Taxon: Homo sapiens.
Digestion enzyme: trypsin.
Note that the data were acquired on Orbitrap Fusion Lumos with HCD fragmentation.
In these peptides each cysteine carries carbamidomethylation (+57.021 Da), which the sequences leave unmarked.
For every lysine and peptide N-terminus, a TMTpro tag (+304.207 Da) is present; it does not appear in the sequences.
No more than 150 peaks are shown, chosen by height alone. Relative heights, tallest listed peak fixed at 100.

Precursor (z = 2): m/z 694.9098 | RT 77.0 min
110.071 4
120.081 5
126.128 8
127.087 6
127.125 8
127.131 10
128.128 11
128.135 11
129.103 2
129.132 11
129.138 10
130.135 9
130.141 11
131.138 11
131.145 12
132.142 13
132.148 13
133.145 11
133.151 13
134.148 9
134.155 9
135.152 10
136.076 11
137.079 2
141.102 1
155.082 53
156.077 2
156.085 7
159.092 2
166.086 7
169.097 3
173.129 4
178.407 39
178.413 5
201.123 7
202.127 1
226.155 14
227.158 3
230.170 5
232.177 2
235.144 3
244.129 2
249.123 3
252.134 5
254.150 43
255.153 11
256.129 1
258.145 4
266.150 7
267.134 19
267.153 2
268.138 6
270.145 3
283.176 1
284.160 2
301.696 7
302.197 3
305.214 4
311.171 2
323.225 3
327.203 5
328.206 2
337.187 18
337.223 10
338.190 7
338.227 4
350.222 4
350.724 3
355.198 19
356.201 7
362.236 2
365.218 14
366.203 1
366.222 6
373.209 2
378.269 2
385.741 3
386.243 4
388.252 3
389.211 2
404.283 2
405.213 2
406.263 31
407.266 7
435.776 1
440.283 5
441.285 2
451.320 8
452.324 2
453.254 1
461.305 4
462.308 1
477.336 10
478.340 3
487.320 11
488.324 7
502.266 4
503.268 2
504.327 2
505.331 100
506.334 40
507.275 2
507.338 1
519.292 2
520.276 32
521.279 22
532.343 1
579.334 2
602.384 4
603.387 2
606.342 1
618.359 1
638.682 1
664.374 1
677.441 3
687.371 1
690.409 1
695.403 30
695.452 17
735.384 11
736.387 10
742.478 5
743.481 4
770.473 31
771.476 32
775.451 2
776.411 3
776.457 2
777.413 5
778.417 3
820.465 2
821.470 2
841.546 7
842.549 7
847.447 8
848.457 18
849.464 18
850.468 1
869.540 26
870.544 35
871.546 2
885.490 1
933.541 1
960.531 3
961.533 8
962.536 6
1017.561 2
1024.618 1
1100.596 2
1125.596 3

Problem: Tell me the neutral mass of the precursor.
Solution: Neutral mass: 1387.805 Da; formula: (m/z − 1.00728) × 2.

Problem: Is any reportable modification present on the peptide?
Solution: No, there is none to report.

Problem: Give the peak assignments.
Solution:
F immonium 120.08
tag reporter 126.13
tag reporter 127.13
tag reporter 127.13
tag reporter 128.13
tag reporter 128.14
tag reporter 129.13
tag reporter 129.14
tag reporter 130.14
tag reporter 130.14
tag reporter 131.14
tag reporter 131.15
tag reporter 132.14
tag reporter 132.15
tag reporter 133.15
tag reporter 133.15
tag reporter 134.15
tag reporter 134.16
tag reporter 135.15
y1 166.09
y2-H2O 249.12
internal-VPG 254.15
internal-VPG iso1 255.15
internal-GVT 258.15
internal-PPA 266.15
y2 267.13
internal-PPA iso1 267.15
y2 iso1 268.14
cleaved tag 305.21
internal-PGVT 355.20
internal-PGVT iso1 356.20
internal-VPPA 365.22
y3 366.20
internal-VPPA iso1 366.22
a1 378.27
y4-H2O 405.21
b1 406.26
b1 iso1 407.27
a2 477.34
a2 iso1 478.34
b2-H2O 487.32
b2-H2O iso1 488.32
y5-H2O 502.27
y5-H2O iso1 503.27
b2 505.33
b2 iso1 506.33
b2 iso2 507.34
internal-PPAVPG 519.29
y5 520.28
y5 iso1 521.28
b3 602.38
b3 iso1 603.39
a5 742.48
a5 iso1 743.48
b5 770.47
a6 841.55
a6 iso1 842.55
b6 869.54

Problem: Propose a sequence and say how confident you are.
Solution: TVPPAVPGVTF (0.99)

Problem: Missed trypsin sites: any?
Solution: Zero missed sites.

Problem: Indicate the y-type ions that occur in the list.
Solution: y1, y2, y3 and y5.